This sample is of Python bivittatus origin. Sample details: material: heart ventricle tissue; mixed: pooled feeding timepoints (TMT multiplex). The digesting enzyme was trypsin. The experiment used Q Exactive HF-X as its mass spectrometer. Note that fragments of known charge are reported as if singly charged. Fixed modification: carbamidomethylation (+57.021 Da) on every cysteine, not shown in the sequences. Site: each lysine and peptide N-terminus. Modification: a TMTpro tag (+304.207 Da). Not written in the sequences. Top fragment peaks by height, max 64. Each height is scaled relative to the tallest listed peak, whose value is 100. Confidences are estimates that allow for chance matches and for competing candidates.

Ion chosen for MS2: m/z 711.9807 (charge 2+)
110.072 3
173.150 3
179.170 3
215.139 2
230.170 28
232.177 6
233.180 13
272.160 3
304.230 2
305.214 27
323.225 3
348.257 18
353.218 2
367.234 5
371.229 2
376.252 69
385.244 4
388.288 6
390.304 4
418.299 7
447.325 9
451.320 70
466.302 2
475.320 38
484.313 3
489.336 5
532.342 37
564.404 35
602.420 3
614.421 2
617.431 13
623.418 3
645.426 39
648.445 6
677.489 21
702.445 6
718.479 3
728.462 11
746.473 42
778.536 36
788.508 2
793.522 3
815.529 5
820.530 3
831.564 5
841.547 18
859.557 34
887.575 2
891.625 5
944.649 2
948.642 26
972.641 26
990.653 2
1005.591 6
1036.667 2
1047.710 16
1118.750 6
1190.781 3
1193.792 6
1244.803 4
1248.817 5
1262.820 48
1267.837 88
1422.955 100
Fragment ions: 451.320 is y1 +K | 564.404 is y2 +I | 677.489 is y3 +L | 778.536 is y4 +T | 891.625 is y5 +I | 948.642 is y6 +G | 1047.710 is y7 +V | 376.252 is b1 +A | 475.320 is b2 +V | 532.342 is b3 +G | 645.426 is b4 +I | 746.473 is b5 +T | 859.557 is b6 +L | 972.641 is b7 +I | 728.462 is b5-H2O | 841.547 is b6-H2O | 348.257 is a1 | 447.325 is a2 | 617.431 is a4 | 718.479 is a5 | 831.564 is a6 | 944.649 is a7 | 1422.955 is precursor | 215.139 is internal IT | 272.160 is internal GIT | 371.229 is internal VGIT | 385.244 is internal GITL | 305.214 is whole tag
Sequence: AVGITLIK [0.99]
Molecular formula: C54[13C]14H121N11[15N]4O16 | Calculated mass: 1421.9467 Da | Matched intensity: 70% | Cleavages seen: 7 of 7 | From protein: Glycerol-3-phosphate dehydrogenase [NAD(+)] (LOC103053874, A0A9F2R8B7) | Location: 173-180 | Precursor neutral mass: 1421.947 Da